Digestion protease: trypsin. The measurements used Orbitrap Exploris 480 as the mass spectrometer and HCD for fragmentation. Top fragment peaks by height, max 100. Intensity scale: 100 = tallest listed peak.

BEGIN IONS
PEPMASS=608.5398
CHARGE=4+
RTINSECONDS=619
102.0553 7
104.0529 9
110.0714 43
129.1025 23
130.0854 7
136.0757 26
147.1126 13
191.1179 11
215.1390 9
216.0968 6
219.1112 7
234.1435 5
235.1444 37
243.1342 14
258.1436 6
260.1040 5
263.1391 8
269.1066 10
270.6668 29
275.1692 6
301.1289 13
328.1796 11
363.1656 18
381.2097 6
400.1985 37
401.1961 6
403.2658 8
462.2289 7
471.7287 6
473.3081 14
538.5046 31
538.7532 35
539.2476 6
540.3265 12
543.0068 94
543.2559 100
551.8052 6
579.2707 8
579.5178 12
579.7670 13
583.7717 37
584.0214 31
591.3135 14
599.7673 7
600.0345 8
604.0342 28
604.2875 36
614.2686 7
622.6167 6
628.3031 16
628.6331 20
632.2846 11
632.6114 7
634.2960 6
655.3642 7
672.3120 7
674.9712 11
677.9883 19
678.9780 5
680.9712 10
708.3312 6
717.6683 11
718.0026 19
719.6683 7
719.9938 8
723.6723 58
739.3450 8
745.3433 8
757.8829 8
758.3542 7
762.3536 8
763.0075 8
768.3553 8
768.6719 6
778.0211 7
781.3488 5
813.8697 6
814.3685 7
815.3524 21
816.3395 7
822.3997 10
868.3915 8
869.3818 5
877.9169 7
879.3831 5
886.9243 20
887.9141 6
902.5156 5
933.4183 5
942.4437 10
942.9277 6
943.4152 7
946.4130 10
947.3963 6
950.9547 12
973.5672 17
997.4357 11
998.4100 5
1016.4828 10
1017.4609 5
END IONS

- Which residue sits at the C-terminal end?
  K, that is, lysine.

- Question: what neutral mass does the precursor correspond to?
  It comes to 2430.130 Da, via (m/z − 1.00728) × 4.

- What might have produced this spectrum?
  #1 VYHMQEEVTRTDASEDHKQK	99%

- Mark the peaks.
  543.2559 y18⁴⁺ 13C, 543.0068 y18⁴⁺, 723.6723 y18³⁺, 110.0714 Imm-H, 400.1985 b3, 583.7717 y19⁴⁺, 235.1444 a2, 604.2875 p-NH3⁴⁺, 584.0214 y19⁴⁺ 13C, 270.6668 y4²⁺, 604.0342 p-H2O⁴⁺, 136.0757 Imm-Y, 129.1025 y1-H2O, 886.9243 y15²⁺, 677.9883 y17³⁺, 628.3031 b10-H2O²⁺, 579.7670 y10²⁺, 147.1126 y1, 540.3265 y4, 950.9547 y16²⁺, 328.1796 y5²⁺, 942.4437 y16-NH3²⁺, 1016.4828 y17²⁺, 946.4130 b16²⁺, 822.3997 y14²⁺, 104.0529 Imm-M, 757.8829 y13²⁺, 745.3433 b12²⁺, 263.1391 b2, 762.3536 b19³⁺, 403.2658 y3, 778.0211 y19³⁺, 719.6683 b18³⁺, 655.3642 y5, 102.0553 Imm-E, 877.9169 y15-H2O²⁺, 130.0854 y1-NH3, 258.1436 y2-NH3, 634.2960 y16³⁺, 275.1692 y2, 471.7287 y8²⁺